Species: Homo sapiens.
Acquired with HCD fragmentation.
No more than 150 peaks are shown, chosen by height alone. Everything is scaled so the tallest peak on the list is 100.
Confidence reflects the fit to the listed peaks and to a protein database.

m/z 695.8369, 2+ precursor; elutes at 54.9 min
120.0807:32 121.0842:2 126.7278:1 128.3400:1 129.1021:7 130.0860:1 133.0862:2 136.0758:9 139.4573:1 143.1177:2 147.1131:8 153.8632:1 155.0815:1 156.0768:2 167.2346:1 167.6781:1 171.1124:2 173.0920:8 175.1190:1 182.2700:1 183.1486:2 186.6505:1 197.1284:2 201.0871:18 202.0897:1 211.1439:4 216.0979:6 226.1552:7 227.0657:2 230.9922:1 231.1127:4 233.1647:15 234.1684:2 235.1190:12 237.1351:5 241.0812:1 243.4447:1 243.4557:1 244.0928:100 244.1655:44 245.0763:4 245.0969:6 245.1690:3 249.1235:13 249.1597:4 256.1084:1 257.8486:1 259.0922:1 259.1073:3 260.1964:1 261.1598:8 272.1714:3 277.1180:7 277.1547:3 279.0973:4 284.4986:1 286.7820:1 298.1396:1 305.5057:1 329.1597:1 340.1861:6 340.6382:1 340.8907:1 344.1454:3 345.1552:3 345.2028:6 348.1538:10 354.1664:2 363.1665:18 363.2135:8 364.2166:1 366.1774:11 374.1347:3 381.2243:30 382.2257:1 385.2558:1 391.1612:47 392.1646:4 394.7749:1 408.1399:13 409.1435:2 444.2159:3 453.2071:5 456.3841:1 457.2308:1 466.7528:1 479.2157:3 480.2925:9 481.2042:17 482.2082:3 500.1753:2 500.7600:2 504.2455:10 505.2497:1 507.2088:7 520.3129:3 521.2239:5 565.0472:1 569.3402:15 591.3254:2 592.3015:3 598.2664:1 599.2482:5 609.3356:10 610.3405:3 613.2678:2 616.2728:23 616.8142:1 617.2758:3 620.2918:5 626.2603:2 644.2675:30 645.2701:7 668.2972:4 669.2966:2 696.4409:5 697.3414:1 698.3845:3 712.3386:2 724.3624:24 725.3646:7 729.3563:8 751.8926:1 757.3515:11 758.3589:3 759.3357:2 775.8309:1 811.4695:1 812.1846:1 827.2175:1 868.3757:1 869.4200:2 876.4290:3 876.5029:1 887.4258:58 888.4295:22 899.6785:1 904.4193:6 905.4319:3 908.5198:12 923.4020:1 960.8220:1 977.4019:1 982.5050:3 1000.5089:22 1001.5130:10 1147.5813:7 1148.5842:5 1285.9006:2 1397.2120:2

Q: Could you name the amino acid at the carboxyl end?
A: K (lysine).

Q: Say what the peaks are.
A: 147.1131 [y1 +K]; 244.1655 [y2 +P]; 381.2243 [y3 +H]; 480.2925 [y4 +V]; 609.3356 [y5 +E]; 724.3624 [y6 +D]; 887.4258 [y7 +Y]; 444.2159 [y7 2+]; 1000.5089 [y8 +L]; 500.7600 [y8 2+]; 1147.5813 [y9 +F]; 244.0928 [b2 +[Carbamyl]-AE]; 391.1612 [b3 +F]; 504.2455 [b4 +L]; 129.1021 [y1-H2O]; 130.0860 [y1-NH3]; 226.1552 [y2-H2O]; 363.2135 [y3-H2O]; 591.3254 [y5-H2O]; 869.4200 [y7-H2O]; 982.5050 [y8-H2O]; 216.0979 [a2]; 363.1665 [a3]; 227.0657 [internal DE-H2O]; 233.1647 [internal FL-CO]; 235.1190 [internal HP]; 237.1351 [internal VH]; 245.0763 [internal DE]; 249.1235 [internal EF-CO]; 249.1597 [internal LY-CO]; 259.1073 [internal EF-H2O]; 261.1598 [internal FL]; 277.1180 [internal EF]; 277.1547 [internal LY]; 279.0973 [internal YD]; 344.1454 [internal DEV]; 366.1774 [internal EVH]; 408.1399 [internal YDE]; 481.2042 [internal DEVH]; 507.2088 [internal YDEV]; 521.2239 [internal LYDE]; 120.0807 [imm(F)]; 136.0758 [imm(Y)]; 121.0842 [imm(F) iso1]; 234.1684 [internal FL-CO iso1]; 245.0969 [b2 iso1]; 245.1690 [y2 iso1]; 364.2166 [y3-H2O iso1]; 382.2257 [y3 iso1]; 392.1646 [b3 iso1]; 409.1435 [internal YDE iso1]; 482.2082 [internal DEVH iso1]; 505.2497 [b4 iso1]; 610.3405 [y5 iso1]; 725.3646 [y6 iso1]; 888.4295 [y7 iso1]; 1001.5130 [y8 iso1]; 1148.5842 [y9 iso1]

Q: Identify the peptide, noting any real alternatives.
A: [Carbamyl]-AEFLYDEVHPK
Match probability: 0.99
Next best: none

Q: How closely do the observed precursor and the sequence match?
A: The m/z calculates to 695.8355, so the error is +2.0 ppm.

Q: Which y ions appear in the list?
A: y1, y2, y3, y4, y5, y6, y7, y8 and y9.